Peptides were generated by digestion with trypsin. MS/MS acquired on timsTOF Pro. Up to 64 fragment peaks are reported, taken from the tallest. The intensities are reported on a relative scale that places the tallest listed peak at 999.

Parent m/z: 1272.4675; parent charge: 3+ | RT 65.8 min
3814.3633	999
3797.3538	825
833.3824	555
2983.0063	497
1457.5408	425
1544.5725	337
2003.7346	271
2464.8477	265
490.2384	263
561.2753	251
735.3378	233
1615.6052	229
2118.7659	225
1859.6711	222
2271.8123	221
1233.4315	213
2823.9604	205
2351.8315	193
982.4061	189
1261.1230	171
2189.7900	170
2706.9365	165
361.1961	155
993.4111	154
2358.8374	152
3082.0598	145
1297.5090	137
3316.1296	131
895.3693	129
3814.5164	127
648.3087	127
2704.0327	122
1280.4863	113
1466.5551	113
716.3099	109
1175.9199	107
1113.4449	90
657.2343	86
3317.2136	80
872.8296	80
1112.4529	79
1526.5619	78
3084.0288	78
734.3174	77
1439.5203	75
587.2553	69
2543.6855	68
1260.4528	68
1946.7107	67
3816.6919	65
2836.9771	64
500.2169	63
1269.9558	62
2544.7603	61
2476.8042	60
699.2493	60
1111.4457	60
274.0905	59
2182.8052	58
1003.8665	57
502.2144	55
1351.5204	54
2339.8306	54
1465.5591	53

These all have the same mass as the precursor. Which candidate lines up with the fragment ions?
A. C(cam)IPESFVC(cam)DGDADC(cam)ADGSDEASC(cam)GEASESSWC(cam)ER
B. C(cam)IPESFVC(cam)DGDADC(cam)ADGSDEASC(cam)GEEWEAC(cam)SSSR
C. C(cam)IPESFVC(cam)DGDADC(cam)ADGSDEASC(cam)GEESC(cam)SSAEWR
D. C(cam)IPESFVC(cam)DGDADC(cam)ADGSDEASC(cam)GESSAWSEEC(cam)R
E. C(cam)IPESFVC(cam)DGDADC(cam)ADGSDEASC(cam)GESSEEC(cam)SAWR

C

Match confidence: firm, 99%
Annotation: 833.3824 is b7, 2983.0063 is y27, 1457.5408 is y12, 1544.5725 is y13, 2003.7346 is y18, 2464.8477 is y22, 490.2384 is y3, 561.2753 is y4, 735.3378 is y6, 1615.6052 is y14, 2118.7659 is y19, 1859.6711 is y16, 2271.8123 is b21, 982.4061 is y8, 2189.7900 is y20, 361.1961 is y2, 993.4111 is b8, 2358.8374 is b22, 3082.0598 is y28, 1297.5090 is y11, 3316.1296 is y30, 895.3693 is y7, 648.3087 is y5, 1280.4863 is b11, 1466.5551 is b13, 716.3099 is b6-H2O, 872.8296 is y15²⁺, 1112.4529 is y9+i, 1526.5619 is y13-H2O, 734.3174 is b6, 1439.5203 is y12-H2O, 587.2553 is b5, 1946.7107 is y17, 500.2169 is b4, 1111.4457 is y9, 1351.5204 is b12